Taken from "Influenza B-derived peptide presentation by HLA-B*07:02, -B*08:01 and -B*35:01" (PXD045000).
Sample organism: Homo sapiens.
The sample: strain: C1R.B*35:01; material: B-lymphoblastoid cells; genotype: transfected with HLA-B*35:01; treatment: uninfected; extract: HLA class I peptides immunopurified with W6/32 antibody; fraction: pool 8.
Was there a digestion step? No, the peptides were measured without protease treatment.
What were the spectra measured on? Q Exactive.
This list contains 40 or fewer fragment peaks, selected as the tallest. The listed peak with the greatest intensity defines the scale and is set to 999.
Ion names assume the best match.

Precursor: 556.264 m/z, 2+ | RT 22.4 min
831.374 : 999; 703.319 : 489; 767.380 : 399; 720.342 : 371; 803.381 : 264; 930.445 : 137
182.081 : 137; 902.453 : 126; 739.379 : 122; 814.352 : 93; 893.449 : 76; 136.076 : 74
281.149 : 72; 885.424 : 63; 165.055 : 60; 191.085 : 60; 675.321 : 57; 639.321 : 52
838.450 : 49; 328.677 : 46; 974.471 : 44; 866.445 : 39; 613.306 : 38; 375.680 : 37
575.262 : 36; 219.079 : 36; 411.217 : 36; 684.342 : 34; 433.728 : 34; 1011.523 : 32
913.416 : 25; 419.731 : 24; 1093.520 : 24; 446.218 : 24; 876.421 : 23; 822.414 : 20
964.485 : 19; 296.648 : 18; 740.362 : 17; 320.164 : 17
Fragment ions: 831.374 [b(7)], 703.319 [b(6)], 767.380 [b(7)-CH4SO], 803.381 [a(7)], 930.445 [b(8)], 182.081 [y(1)], 902.453 [a(8)], 814.352 [b(7)-NH3], 893.449 [y(7)], 136.076 [imm. Y], 281.149 [y(2)], 191.085 [a(2)], 675.321 [a(6)], 639.321 [b(6)-CH4SO], 866.445 [b(8)-CH4SO], 575.262 [b(5)], 219.079 [b(2)], 913.416 [b(8)-NH3], 446.218 [b(4)], 876.421 [y(7)-NH3], 822.414 [y(6)], 964.485 [y(8)]
Best candidate: M(ox)AAREQQVY
Confidence: confident, 99%
Alternative assignments: n/a
Chemical formula: C46H74N14O16S
Matched intensity: 75%
Protein: Mitofusin-2 (MFN2, O95140)
Protein's organism: Homo sapiens
Order not fixed by the main ion series: none